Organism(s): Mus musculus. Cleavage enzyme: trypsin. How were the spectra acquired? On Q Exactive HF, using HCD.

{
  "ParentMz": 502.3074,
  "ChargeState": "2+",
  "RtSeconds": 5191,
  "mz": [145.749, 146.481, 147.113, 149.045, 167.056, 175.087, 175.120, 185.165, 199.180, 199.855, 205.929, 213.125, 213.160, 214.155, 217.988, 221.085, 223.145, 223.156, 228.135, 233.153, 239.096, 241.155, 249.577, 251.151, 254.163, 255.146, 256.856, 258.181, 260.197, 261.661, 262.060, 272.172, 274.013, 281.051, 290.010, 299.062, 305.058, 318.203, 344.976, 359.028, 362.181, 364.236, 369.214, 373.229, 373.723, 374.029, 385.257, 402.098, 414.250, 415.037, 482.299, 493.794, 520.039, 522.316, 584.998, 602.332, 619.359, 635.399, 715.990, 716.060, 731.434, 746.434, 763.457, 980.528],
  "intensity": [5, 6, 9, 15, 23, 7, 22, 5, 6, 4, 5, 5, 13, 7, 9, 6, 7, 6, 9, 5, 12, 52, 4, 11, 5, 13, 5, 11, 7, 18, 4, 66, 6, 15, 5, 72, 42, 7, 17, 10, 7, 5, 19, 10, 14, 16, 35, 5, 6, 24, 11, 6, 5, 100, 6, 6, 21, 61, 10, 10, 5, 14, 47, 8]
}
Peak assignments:
m/z 175.12: y1
m/z 272.17: y2
m/z 385.26: y3
m/z 522.32: y4
m/z 261.66: y4++
m/z 635.40: y5
m/z 318.20: y5++
m/z 763.46: y6
m/z 241.16: b2
m/z 369.21: b3
m/z 482.30: b4
m/z 619.36: b5
m/z 254.16: y2-H2O
m/z 255.15: y2-NH3
m/z 746.43: y6-NH3
m/z 373.72: y6-NH3++
m/z 223.15: b2-H2O
m/z 602.33: b5-NH3
m/z 213.16: a2
m/z 493.79: precursor-NH3++
m/z 223.16: internal IH-CO
m/z 228.14: internal VQ
m/z 251.15: internal IH
m/z 364.24: internal IHI
ID: [Formyl]-LVQIHIPR (prob. 90%)
PTMs: formylation on the N-terminus | Formula: C46H78N14O11 | Calculated mass: 1002.5974 Da | Cleavages seen: 6 of 7 | From protein: Alpha-1-antitrypsin 1-2 (Serpina1b, P22599) | Organism: Mus musculus | Observed mass: 1002.600 Da | Order taken from the database: L1-V2